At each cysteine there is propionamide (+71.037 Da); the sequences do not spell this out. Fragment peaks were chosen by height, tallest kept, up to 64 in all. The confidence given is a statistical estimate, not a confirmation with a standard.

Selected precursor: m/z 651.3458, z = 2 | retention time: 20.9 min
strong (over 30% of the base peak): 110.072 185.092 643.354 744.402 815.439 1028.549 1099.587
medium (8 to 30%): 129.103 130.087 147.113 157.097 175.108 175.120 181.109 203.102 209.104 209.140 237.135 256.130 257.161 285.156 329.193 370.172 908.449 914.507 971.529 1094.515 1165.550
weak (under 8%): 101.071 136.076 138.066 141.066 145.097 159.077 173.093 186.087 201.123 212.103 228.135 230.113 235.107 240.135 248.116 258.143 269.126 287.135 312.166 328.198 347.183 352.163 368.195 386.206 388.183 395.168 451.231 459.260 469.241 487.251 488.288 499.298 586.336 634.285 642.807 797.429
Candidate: TTAGGVATGSGIGPR
Probability correct: 50%
Close rivals: TTAGGVATGSGLGPR (confidence 50%)
The sequence fits with Ile and with Leu.
Observed mass: 1300.677 Da
Ion assignments (best match): y1 (175.120), y3 (329.193), y5 (499.298), y6 (586.336), y7 (643.354), y8 (744.402), y9 (815.439), y10 (914.507), y11 (971.529), y12 (1028.549), y13 (1099.587), b2 (203.102), b5 (388.183), b6 (487.251), y3-NH3 (312.166), y9-H2O (797.429), b2-H2O (185.092), b3-H2O (256.130), b5-H2O (370.172), b6-H2O (469.241), a2 (175.108), a6 (459.260), internal-GV-CO (129.103), internal-TG-H2O (141.066), internal-TA-CO (145.097), internal-GV (157.097), internal-TG (159.077), internal-TA (173.093), internal-AGG (186.087), internal-TAG-H2O (212.103), internal-GVA (228.135), internal-TAG (230.113), internal-SGI-H2O (240.135), internal-SGI (258.143), internal-AGGV (285.156), internal-TAGG (287.135)

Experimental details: Enzymatic digestion was performed using trypsin. Run on Q Exactive.